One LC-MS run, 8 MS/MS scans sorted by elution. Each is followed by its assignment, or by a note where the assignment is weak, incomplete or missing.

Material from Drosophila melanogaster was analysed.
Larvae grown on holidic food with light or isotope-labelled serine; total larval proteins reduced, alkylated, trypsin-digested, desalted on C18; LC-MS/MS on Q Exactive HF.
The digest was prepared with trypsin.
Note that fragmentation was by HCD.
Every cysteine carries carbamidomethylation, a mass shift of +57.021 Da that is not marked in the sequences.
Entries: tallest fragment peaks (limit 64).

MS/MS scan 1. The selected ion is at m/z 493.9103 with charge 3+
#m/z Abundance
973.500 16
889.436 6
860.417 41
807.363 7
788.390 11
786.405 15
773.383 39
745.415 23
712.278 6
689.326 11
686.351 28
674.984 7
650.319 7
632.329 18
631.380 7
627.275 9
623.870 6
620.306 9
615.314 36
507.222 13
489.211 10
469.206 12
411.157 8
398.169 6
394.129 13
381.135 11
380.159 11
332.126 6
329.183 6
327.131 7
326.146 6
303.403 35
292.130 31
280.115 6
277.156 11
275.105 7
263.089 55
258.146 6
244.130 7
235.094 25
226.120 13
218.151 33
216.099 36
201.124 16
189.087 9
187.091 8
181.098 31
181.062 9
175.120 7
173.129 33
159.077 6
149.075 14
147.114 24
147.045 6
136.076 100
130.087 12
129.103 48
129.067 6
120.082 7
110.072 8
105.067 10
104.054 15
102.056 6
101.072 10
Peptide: YQSQLSSAGD[Dehydrated]DKAK (40%); else YQSQLSSAGDD[Dehydrated]KAK (40%)
Positional isomers that this scan does not fully resolve.
Ions assigned for the leading candidate: y1 at 147.114; y2 at 218.151; y6 at 615.314; y7 at 686.351; y8 at 773.383; y9 at 860.417; y10 at 973.500; b2 at 292.130; b4 at 507.222; b5 at 620.306; y1-H2O at 129.103; y1-NH3 at 130.087; y2-NH3 at 201.124; y13-NH3++ at 650.319; b2-NH3 at 275.105; b4-H2O at 489.211; b6-H2O at 689.326; int. AG at 129.067; int. SA at 159.077; int. QS at 216.099; int. DK at 244.130; int. SQL at 329.183; int. GD[Dehydrated]DK at 398.169; imm Q at 101.072; imm Y at 136.076

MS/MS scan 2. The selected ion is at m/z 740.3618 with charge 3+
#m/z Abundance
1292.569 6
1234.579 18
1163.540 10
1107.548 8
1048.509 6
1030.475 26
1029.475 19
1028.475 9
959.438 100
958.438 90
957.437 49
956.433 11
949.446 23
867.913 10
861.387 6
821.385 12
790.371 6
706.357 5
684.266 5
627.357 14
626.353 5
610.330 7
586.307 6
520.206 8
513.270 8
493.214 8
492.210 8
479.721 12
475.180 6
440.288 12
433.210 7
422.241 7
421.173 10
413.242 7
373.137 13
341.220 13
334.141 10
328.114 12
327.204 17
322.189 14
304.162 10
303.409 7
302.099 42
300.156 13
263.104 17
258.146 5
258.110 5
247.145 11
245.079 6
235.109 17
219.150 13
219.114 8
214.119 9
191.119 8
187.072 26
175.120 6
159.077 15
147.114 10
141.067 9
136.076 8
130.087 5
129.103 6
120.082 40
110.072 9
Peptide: LAHYPVNDAMFGLDEDRQK (80%)
Ions assigned: y1 at 147.114; y6 at 790.371; y9 at 1107.548; y15++ at 867.913; y16++ at 949.446; b3 at 322.189; y1-H2O at 129.103; y1-NH3 at 130.087; y2-NH3 at 258.146; b18-NH3++ at 1028.475; imm H at 110.072; imm F at 120.082; imm Y at 136.076

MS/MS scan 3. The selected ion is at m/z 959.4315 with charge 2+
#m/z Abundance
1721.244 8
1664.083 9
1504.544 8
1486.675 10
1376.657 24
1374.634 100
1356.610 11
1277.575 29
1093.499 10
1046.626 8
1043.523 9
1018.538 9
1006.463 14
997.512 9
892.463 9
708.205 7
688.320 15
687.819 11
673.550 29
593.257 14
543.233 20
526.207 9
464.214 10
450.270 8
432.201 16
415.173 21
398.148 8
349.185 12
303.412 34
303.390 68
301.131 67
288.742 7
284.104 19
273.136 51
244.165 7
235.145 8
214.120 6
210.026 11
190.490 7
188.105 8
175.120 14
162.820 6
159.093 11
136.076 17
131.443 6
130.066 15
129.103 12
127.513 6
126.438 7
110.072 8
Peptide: NWNQPPSSWNIEDSSR with an M+1 precursor (99%)
Theoretical neutral mass: 1915.8449 Da | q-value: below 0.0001
Ions assigned: y1 at 175.120; y3 at 349.185; y4 at 464.214; y5 at 593.257; y8 at 1006.463; y9 at 1093.499; y11 at 1277.575; y12 at 1374.634; y12++ at 687.819; b2 at 301.131; b3 at 415.173; b4 at 543.233; y12-H2O at 1356.610; b2-NH3 at 284.104; b3-NH3 at 398.148; b4-NH3 at 526.207; a2 at 273.136; imm W at 159.093; y12++ iso1 at 688.320

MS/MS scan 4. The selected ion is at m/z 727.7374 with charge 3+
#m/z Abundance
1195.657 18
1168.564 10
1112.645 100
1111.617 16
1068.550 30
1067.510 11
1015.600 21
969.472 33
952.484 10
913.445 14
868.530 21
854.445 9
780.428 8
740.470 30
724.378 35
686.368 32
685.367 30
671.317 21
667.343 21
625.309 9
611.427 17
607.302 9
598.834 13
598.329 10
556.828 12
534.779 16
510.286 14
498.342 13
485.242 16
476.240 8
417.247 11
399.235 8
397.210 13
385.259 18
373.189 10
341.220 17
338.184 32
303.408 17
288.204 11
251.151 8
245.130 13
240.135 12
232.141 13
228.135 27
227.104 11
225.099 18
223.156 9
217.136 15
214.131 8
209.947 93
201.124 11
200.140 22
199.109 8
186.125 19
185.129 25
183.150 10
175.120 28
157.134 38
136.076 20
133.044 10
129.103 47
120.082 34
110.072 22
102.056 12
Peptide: GRAPQSEKDVPFQEILPLR with an M+1 precursor (99%)
Theoretical neutral mass: 2179.1750 Da | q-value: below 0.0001
Ions assigned: y1 at 175.120; y2 at 288.204; y3 at 385.259; y4 at 498.342; y5 at 611.427; y6 at 740.470; y7 at 868.530; y8 at 1015.600; y9 at 1112.645; y9++ at 556.828; b2 at 214.131; b5 at 510.286; b8 at 854.445; b9 at 969.472; b9++ at 485.242; b10 at 1068.550; b10++ at 534.779; b9-H2O++ at 476.240; int. PFQ at 373.189; imm E at 102.056; imm F at 120.082

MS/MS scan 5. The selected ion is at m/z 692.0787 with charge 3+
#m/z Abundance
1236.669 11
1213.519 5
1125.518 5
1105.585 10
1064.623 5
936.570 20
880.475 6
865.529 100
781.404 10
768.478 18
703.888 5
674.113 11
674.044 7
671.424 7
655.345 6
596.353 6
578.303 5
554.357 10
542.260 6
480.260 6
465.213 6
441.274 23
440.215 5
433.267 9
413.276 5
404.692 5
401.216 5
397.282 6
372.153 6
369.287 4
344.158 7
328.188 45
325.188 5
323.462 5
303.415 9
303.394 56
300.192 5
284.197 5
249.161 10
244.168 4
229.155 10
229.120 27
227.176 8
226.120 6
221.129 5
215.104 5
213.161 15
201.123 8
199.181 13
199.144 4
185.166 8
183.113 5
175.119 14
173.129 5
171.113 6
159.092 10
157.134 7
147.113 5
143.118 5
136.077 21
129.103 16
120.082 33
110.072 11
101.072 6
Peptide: IDVLIIGIGDQAPPPALSKR with an M+1 precursor (99%)
Theoretical neutral mass: 2072.1994 Da | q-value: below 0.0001
Ions assigned: y1 at 175.119; y6 at 671.424; y7 at 768.478; y8 at 865.529; y8++ at 433.267; y9 at 936.570; y10 at 1064.623; y12 at 1236.669; y14++ at 703.888; b2 at 229.120; b3 at 328.188; b4 at 441.274; b5 at 554.357; a2 at 201.123; a3 at 300.192; a4 at 413.276; int. IG-CO at 143.118; int. IG at 171.113; int. VL-CO at 185.166; int. LI-CO at 199.181; int. VL at 213.161; int. DV at 215.104; int. LI at 227.176; int. IIG at 284.197; int. GDQA at 372.153; int. LIIG at 397.282; imm Q at 101.072

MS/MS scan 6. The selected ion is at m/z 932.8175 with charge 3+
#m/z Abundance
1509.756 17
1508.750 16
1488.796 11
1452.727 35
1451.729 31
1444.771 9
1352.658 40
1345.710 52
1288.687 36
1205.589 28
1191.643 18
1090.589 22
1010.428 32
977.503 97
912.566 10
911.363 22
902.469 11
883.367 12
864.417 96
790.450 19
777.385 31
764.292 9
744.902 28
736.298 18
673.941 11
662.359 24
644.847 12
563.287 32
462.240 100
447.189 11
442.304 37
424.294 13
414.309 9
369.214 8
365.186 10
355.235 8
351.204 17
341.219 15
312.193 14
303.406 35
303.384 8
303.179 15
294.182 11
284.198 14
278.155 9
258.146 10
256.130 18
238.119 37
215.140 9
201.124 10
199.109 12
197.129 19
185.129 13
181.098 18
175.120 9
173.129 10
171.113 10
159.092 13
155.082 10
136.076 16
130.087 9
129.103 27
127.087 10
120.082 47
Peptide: KITVPGYED[Dehydrated]GYFVGPTILSDVTPSMK (65%); else KITVPGYE[Dehydrated]DGYFVGPTILSDVTPSMK (20%)
Positional isomers that this scan does not fully resolve.
Ions assigned for the leading candidate: y2 at 278.155; y3 at 365.186; y4 at 462.240; y5 at 563.287; y6 at 662.359; y7 at 777.385; y8 at 864.417; y9 at 977.503; y10 at 1090.589; y11 at 1191.643; y12 at 1288.687; y12++ at 644.847; y13 at 1345.710; y14 at 1444.771; b4 at 442.304; b11 at 1205.589; b12 at 1352.658; b13 at 1451.729; b14 at 1508.750; y1-H2O at 129.103; y1-NH3 at 130.087; b4-H2O at 424.294; a4 at 414.309; int. PG-CO at 127.087; int. PG at 155.082; int. PT-CO at 171.113; int. TV-CO at 173.129; int. PT-H2O at 181.098; int. VP at 197.129; int. PT at 199.109; int. TV at 201.124; int. IT at 215.140; int. GPT-H2O at 238.119; int. GPT at 256.130; int. PTI-H2O at 294.182; int. PTI at 312.193; int. GPTI at 369.214; int. PGYE at 447.189; imm F at 120.082; imm Y at 136.076; b13 iso1 at 1452.727; b14 iso1 at 1509.756

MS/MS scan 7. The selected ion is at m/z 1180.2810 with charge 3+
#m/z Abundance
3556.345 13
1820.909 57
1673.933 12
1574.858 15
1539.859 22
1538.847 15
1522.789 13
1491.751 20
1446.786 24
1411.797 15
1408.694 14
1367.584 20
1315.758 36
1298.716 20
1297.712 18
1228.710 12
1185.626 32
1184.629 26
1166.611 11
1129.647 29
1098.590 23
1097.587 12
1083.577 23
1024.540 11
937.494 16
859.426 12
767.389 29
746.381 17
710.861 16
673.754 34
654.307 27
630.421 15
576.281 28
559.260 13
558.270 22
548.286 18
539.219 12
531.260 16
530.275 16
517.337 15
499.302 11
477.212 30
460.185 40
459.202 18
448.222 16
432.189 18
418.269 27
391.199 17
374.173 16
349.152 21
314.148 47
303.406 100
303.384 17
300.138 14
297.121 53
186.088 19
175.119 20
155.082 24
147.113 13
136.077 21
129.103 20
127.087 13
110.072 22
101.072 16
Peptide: GPIDTDKTAAIHAEAPEFVQMSVEQEILVTGIK with an M+1 precursor (90%)
Theoretical neutral mass: 3536.8073 Da | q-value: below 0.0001
Ions assigned: y1 at 147.113; y4 at 418.269; y5 at 517.337; y6 at 630.421; y10 at 1129.647; y11 at 1228.710; y12 at 1315.758; y13 at 1446.786; y14 at 1574.858; y15 at 1673.933; b2 at 155.082; b11 at 1083.577; b14++ at 710.861; b15 at 1491.751; b15++ at 746.381; b17++ at 859.426; y1-H2O at 129.103; y12-NH3 at 1298.716; a2 at 127.087; int. PEF at 374.173; imm Q at 101.072; imm H at 110.072

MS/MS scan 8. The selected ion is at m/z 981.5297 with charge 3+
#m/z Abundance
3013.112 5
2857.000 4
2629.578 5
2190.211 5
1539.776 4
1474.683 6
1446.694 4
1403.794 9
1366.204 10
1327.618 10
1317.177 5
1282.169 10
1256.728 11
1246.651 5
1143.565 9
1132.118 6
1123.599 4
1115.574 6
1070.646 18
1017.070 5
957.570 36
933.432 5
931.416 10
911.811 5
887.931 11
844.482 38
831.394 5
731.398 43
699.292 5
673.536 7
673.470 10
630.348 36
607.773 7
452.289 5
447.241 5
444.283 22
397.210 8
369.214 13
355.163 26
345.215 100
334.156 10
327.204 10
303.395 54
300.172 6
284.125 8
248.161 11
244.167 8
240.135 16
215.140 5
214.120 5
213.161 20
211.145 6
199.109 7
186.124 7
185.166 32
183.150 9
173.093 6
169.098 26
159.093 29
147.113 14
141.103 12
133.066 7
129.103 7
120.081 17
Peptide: VLPAADGGTEPLPEGLFWLLLTGEVPTK with a sodium ion in place of a proton (+21.982 Da); the site is not settled (90%)
Ions assigned: y1 at 147.113; y2 at 248.161; y3 at 345.215; y4 at 444.283; y6 at 630.348; y7 at 731.398; y8 at 844.482; y9 at 957.570; y10 at 1070.646; y11 at 1256.728; y12 at 1403.794; y25++ at 1317.177; b2 at 213.161; b5 at 452.289; b10 at 933.432; b12 at 1143.565; b16 at 1539.776; y1-H2O at 129.103; y3-H2O at 327.204; a2 at 185.166; a12 at 1115.574; int. PA-CO at 141.103; int. PA at 169.098; int. LP-CO at 183.150; int. PT at 199.109; int. LP at 211.145; int. LT at 215.140; int. PAA at 240.135; int. PEG at 284.125; int. WL at 300.172; int. FW at 334.156; int. PAAD at 355.163; int. LPEG at 397.210; int. LFW at 447.241; imm F at 120.081; imm W at 159.093